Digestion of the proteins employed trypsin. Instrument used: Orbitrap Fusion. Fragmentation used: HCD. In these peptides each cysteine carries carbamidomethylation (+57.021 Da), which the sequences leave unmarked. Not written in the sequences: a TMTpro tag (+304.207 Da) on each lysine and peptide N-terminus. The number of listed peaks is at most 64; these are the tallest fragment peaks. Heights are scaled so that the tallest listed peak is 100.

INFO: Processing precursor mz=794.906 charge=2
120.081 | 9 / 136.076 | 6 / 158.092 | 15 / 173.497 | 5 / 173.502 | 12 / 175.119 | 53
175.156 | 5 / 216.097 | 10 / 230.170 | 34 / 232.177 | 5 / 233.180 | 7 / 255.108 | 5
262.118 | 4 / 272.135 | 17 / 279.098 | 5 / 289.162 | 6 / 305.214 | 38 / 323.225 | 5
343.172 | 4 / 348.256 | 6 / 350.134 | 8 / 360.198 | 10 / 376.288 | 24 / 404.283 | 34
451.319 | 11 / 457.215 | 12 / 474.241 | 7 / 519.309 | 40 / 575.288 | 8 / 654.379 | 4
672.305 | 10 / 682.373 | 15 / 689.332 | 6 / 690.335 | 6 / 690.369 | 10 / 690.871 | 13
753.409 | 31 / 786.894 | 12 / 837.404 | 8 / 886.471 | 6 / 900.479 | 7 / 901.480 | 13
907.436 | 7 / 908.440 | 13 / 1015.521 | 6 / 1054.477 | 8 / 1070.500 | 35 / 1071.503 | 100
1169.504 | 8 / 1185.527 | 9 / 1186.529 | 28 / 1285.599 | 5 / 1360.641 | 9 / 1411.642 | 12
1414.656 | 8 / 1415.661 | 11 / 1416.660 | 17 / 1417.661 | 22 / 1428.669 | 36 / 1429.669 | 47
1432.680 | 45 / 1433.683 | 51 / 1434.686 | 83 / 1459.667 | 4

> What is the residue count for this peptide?
Length: 11 residues.

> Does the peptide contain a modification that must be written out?
No modification to report.

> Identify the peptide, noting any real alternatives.
VDYAFNTNANR
Estimated confidence: secure, 99%

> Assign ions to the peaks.
y1 (175.12), b2 (519.31), cleaved tag (305.21), y9 (1070.50), b1 (404.28), b4 (753.41), a1 (376.29), y2-NH3 (272.14), y1-NH3 (158.09), b3 (682.37), y4-NH3 (457.22), y6-NH3 (672.31), y3 (360.20), F immonium (120.08), y10 (1185.53), y5 (575.29), internal DYA (350.13), b5 (900.48), y8 (907.44), y4 (474.24), Y immonium (136.08), y2 (289.16), y6 (689.33), a3 (654.38), y3-NH3 (343.17)

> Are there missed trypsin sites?
No missed cleavages.

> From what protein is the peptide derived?
Adhesion G protein-coupled receptor L1 (Adgrl1, O88917), residues 344 to 354.